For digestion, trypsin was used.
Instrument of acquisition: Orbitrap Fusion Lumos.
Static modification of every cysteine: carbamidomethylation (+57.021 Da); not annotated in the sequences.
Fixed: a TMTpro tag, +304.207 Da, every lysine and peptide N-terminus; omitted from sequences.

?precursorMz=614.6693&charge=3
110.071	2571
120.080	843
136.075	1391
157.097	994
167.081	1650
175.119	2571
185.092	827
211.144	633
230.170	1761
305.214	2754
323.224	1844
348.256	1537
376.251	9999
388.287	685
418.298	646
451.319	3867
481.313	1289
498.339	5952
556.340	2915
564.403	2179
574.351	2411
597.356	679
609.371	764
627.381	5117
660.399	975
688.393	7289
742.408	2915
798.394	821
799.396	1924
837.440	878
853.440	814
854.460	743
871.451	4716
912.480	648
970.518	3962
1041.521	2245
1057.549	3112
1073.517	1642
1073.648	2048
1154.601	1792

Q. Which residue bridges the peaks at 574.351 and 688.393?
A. Here the gap is 114.042, a match for asparagine (N) with its residue mass of 114.043.

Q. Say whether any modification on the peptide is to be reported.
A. No, none.

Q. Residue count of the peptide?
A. Its length is 14 residues.

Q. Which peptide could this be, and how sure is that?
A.
1. APTNPSVEDEPLLR (99%)

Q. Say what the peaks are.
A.
* 157.097 = internal PS-CO
* 167.081 = internal PS-H2O
* 175.119 = y1
* 185.092 = internal PS
* 211.144 = internal PL
* 305.214 = tag ion
* 348.256 = a1
* 376.251 = b1
* 481.313 = y4-NH3
* 498.339 = y4
* 556.340 = b3-H2O
* 574.351 = b3
* 609.371 = y5-H2O
* 627.381 = y5
* 660.399 = a4
* 688.393 = b4
* 742.408 = y6
* 853.440 = y7-H2O
* 854.460 = b6-H2O
* 871.451 = y7
* 970.518 = y8
* 1057.549 = y9
* 1154.601 = y10

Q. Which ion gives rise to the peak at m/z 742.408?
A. The ion observed at m/z 742.408 is y6. It represents the last 6 residues (DEPLLR), charge 1+.

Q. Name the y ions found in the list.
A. y1, y4, y5, y6, y7, y8, y9 and y10.

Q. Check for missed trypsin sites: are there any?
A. No site was missed.

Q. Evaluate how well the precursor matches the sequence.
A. From the calculated m/z, 614.6691, an error of +0.3 ppm follows.